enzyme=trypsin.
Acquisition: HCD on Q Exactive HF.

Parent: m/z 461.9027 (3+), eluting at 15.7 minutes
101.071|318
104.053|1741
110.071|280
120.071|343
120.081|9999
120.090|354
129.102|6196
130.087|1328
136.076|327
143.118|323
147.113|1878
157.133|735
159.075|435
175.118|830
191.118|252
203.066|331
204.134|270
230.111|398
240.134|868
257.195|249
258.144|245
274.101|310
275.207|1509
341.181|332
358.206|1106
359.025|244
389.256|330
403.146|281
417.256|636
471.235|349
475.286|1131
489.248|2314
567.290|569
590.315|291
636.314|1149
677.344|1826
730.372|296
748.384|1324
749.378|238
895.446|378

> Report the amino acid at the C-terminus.
K (lysine).

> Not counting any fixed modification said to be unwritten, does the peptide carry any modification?
No modifications to list.

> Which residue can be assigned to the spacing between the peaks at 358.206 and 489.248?
A residue mass of 131.040, that of methionine (M), matches the observed gap of 131.042.

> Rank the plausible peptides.
KSAAMFASDAEKK, high

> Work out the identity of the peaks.
147.11: y1, 275.21: y2, 475.29: y4, 590.32: y5, 677.34: y6, 748.38: y7, 895.45: y8, 358.21: b4, 489.25: b5, 636.31: b6, 129.10: y1-H2O, 130.09: y1-NH3, 257.20: y2-H2O, 730.37: y7-H2O, 341.18: b4-NH3, 471.24: b5-H2O, 159.08: int(SA), 203.07: int(SD), 230.11: int(SAA), 240.13: int(EK-H2O), 258.14: int(EK), 274.10: int(ASD), 403.15: int(SDAE), 104.05: imm M, 120.08: imm F

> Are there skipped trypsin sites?
2, after K1 and K12.

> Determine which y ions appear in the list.
y1, y2, y4, y5, y6, y7 and y8.